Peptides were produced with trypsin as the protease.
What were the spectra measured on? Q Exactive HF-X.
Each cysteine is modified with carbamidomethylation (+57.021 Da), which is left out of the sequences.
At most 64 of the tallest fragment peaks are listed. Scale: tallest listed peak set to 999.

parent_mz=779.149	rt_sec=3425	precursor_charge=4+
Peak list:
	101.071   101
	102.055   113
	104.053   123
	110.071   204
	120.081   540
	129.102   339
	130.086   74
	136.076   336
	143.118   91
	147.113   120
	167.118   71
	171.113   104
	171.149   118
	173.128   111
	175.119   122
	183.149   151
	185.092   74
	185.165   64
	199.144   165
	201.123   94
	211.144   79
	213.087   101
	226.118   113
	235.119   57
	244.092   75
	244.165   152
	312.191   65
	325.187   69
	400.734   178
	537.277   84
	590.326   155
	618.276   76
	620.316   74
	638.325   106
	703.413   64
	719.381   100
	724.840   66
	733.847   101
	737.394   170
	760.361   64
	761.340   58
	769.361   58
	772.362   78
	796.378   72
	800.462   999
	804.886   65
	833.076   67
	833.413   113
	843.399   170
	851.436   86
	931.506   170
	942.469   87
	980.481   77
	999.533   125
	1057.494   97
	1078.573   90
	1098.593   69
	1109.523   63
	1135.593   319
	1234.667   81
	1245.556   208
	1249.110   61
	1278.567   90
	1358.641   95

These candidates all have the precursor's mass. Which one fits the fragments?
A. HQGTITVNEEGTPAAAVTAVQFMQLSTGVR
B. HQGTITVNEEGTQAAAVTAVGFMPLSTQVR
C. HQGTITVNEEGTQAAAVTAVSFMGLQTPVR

Option B.

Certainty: confident
Peak identities: 101.071 = Imm-Q, 102.055 = Imm-E, 104.053 = Imm-M, 110.071 = Imm-H, 120.081 = Imm-F, 143.118 = internal AV-CO, 171.113 = internal AV, 173.128 = internal TV-CO, 175.119 = y1, 183.149 = internal PL-CO, 201.123 = internal TV, 211.144 = internal PL, 244.092 = internal NE, 400.734 = y7++, 537.277 = b5, 590.326 = y5, 620.316 = b6-H2O, 638.325 = b6, 703.413 = y6, 719.381 = b7-H2O, 724.840 = b14-H2O++, 733.847 = b14++, 737.394 = b7, 760.361 = b15-H2O++, 769.361 = b15++, 796.378 = b16-NH3++, 800.462 = y7, 804.886 = b16++, 851.436 = b8, 931.506 = y8, 980.481 = b9, 1078.573 = y9, 1109.523 = b10, 1135.593 = y10, 1234.667 = y11